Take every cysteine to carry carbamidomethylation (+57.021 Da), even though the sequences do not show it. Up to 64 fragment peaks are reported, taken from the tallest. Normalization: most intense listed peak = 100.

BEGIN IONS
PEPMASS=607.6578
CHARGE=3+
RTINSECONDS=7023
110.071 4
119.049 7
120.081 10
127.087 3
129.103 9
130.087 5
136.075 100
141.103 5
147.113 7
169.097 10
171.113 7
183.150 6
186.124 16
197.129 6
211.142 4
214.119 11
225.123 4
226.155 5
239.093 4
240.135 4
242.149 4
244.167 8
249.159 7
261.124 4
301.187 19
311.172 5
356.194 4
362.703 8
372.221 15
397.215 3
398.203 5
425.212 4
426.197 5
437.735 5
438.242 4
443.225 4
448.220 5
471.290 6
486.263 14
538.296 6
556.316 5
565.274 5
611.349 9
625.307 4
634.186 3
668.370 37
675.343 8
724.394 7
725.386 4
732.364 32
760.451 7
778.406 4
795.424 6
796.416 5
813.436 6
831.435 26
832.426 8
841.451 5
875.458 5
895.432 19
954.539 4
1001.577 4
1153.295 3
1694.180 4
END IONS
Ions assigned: y1-18 129.103, y1-17 130.087, Imm-Y 136.075, y1 147.113, b2 171.113, y2-18 226.155, b3 242.149, y2 244.167, y3 301.187, b4 356.194, y4 372.221, b5-18 425.212, b5-17 426.197, b5 443.225, y9^2 448.220, y5 471.290, b6-18 538.296, b6 556.316, y7-64 611.349, y8-64 668.370, y7 675.343, b8-18 724.394, b8-17 725.386, y8 732.364, b9-18 795.424, b9-17 796.416, b9 813.436, y9-64 831.435, y9 895.432
First choice: LGANSLVSAIYGGM(ox)VAGPK (very strong)
PTMs: oxidation on M14 | Mass error: +0.7 ppm | Intensity explained: 65% | Bonds covered: 14 of 18 | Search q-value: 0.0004 | Neutral mass: 1819.952 Da | Order taken from the database: L1-G2, V7-A9, G13-M14

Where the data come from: Cleavage enzyme: trypsin. Precursors were fragmented using HCD; instrument: Q Exactive.